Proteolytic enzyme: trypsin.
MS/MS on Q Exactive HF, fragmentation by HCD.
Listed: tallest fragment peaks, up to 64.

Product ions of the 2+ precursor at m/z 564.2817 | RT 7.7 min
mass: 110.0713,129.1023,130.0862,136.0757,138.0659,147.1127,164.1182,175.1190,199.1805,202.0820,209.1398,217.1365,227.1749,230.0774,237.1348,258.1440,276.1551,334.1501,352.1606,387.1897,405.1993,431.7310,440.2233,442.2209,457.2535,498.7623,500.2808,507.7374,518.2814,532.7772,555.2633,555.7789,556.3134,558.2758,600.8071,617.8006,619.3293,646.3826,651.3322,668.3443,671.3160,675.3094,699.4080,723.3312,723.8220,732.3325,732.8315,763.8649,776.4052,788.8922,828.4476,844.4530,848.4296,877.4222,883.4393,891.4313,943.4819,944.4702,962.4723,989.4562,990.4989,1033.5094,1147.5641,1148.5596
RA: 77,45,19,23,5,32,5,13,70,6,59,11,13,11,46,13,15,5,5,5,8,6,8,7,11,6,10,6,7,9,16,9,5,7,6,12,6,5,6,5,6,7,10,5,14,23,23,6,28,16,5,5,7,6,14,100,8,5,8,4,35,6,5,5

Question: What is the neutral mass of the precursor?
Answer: A neutral mass of 1126.549 Da follows from (m/z − 1.00728) × 2.

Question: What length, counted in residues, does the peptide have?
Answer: Its length is 10 residues.

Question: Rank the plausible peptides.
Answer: HVDGYVPNAR (0.99)

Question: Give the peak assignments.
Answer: {"imm H": 110.0713, "imm Y": 136.0757, "y1": 175.1190, "a2": 209.1398, "b2": 237.1348, "b3-H2O": 334.1501, "b3": 352.1606, "y4-NH3": 440.2233, "y4": 457.2535, "y5": 556.3134, "b6": 671.3160, "y7": 776.4052, "y8": 891.4313, "y9": 990.4989}
Probable second peptide in the scan: LINDSNANSDKIEEK (3+), giving y1 147.1127, b2 227.1749, y2 276.1551, y3 405.1993, y4 518.2814, y9 1033.5094, y10 1147.5641